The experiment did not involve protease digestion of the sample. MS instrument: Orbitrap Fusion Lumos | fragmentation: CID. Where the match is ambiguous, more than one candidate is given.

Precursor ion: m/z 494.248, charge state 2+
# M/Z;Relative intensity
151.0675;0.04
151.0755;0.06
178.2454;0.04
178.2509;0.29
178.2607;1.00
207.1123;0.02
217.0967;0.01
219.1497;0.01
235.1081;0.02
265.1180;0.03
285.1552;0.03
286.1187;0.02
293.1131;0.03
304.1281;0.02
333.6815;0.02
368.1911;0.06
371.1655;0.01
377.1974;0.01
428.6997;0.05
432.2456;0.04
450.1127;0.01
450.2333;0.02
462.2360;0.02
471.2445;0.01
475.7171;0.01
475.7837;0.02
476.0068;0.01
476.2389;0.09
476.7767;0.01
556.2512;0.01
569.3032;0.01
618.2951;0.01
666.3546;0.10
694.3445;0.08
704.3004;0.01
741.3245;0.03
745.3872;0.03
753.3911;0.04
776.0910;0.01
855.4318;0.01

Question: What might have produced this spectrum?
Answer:
  FSSPHGKDL [99%]

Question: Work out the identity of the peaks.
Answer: 207.1123 a2 | 217.0967 b2-H2O | 235.1081 b2 | 285.1552 y5 2+ | 304.1281 b3-H2O | 333.6815 y6 2+ | 368.1911 y7-H2O 2+ | 377.1974 y7 2+ | 428.6997 b8 2+ | 432.2456 y4 | 556.2512 b5 | 569.3032 y5 | 666.3546 y6 | 753.3911 y7

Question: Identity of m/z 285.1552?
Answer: m/z 285.1552 = y5 2+; the last 5 residues (HGKDL), charge 2+.

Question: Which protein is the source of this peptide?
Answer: Serotransferrin (TF, P02787), residues 304 to 312.

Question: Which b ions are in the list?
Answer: b2, b5 and b8.